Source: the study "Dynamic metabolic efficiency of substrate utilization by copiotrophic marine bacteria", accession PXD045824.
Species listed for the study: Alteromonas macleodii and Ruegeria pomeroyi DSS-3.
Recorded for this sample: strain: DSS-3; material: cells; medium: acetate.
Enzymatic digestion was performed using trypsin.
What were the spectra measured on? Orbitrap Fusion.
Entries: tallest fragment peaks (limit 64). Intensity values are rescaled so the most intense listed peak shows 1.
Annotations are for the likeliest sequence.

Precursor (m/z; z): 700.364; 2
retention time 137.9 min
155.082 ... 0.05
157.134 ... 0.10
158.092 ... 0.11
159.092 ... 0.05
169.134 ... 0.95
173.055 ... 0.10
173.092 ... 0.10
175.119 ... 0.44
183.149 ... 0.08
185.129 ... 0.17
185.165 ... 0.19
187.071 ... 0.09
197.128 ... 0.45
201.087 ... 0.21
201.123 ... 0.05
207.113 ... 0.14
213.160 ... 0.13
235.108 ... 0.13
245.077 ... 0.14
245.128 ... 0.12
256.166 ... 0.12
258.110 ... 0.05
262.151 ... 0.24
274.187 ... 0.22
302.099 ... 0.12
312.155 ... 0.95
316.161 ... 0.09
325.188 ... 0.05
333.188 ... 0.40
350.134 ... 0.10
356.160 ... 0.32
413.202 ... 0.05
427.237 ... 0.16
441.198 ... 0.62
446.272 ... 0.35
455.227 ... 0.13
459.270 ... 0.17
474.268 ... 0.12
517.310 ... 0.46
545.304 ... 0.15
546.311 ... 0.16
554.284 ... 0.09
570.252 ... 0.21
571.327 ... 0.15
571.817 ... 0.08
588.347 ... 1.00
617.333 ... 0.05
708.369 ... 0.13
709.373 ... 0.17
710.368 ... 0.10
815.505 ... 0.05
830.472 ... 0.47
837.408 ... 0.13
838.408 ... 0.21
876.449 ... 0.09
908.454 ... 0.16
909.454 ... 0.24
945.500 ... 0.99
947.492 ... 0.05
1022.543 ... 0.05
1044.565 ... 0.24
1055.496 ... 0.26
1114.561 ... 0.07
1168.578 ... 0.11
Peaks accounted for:
  175.119 y1
  262.151 y2
  333.188 y3
  446.272 y4
  517.310 y5
  588.347 y6
  830.472 y8
  945.500 y9
  1044.565 y10
  356.160 b3
  455.227 b4
  570.252 b5
  158.092 y1-NH3
  316.161 y3-NH3
  157.134 internal IA-CO
  169.134 internal PV-CO
  185.129 internal IA
  197.128 internal PV
  245.077 internal DE
  245.128 internal FP
  256.166 internal IAA
  312.155 internal PVD
  441.198 internal PVDE
  554.284 internal PVDEI
Match: (-17.03)-QFPVDEIAALASR
How sure: 99%
Elemental formula: C63H98N16O20
Intensity explained: 66%
Bond coverage: 9 of 12
Source protein: Aspartate-semialdehyde dehydrogenase (asd, Q5LM52)
Position in protein: 26-38
Precursor neutral mass: 1398.713 Da